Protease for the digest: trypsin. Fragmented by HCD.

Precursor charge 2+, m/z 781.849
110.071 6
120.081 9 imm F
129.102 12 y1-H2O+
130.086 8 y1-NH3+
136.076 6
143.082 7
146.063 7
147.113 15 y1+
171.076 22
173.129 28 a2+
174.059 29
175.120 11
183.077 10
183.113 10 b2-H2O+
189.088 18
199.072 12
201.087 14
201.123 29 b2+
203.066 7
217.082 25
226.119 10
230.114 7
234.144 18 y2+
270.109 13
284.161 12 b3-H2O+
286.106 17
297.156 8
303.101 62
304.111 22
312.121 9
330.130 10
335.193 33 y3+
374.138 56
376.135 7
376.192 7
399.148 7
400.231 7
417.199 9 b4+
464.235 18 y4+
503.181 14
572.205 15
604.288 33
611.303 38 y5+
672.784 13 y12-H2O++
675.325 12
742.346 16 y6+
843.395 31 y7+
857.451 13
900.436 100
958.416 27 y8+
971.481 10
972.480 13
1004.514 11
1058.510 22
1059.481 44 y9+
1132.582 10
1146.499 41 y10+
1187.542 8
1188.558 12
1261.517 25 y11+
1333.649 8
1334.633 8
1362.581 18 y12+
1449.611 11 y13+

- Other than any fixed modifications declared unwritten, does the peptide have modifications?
  Modifications to report: none.

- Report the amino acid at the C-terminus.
  The residue is lysine (K).

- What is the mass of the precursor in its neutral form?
  1561.683 Da, obtained as 2 × (m/z − 1.00728).

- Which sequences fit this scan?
  LSTDSTDTMFETSK
ID confidence: confident

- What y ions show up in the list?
  y1, y2, y3, y4, y5, y6, y7, y8, y9, y10, y11, y12 and y13.

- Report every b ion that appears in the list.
  b2 and b4.

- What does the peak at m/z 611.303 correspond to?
  You are looking at y5+ at m/z 611.303, which corresponds to the last 5 residues (FETSK), charge 1+.